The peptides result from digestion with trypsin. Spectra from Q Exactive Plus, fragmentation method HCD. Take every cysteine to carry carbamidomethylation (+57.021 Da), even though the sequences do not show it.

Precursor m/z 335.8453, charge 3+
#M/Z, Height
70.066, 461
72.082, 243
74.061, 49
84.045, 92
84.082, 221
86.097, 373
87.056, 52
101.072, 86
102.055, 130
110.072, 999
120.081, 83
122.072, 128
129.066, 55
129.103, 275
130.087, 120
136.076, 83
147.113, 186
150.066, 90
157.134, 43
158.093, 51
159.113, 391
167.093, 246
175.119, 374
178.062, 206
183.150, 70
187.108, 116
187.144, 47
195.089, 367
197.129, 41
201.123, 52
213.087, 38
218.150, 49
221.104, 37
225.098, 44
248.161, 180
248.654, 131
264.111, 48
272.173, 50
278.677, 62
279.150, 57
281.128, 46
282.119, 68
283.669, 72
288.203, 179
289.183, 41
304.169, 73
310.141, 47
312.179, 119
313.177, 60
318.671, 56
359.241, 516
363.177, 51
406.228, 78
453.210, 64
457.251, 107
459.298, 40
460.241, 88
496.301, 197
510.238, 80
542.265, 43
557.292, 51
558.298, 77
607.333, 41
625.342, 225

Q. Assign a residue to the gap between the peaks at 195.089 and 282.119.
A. The residue matching the gap of 87.030 is serine (S), residue mass 87.032.

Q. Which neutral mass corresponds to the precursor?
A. 1004.514 Da, found by subtracting 1.00728 from the m/z and multiplying the difference by 3.

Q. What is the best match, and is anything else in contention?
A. GHSVEHALR (confidence 99%)

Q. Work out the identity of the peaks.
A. 72.082 -> imm V | 84.045 -> imm E-H2O | 86.097 -> imm L/I | 102.055 -> imm E | 110.072 -> imm H | 158.093 -> y1-NH3 | 159.113 -> SV-CO internal | 167.093 -> a2 | 175.119 -> y1 | 187.108 -> SV internal | 195.089 -> b2 | 225.098 -> HS internal | 248.654 -> y4 2+ | 264.111 -> b3-H2O | 282.119 -> b3 | 288.203 -> y2 | 304.169 -> y5-H2O 2+ | 313.177 -> y5 2+ | 359.241 -> y3 | 363.177 -> b4-H2O | 406.228 -> y7 2+ | 453.210 -> HSVE internal | 496.301 -> y4 | 510.238 -> b5 | 607.333 -> y5-H2O | 625.342 -> y5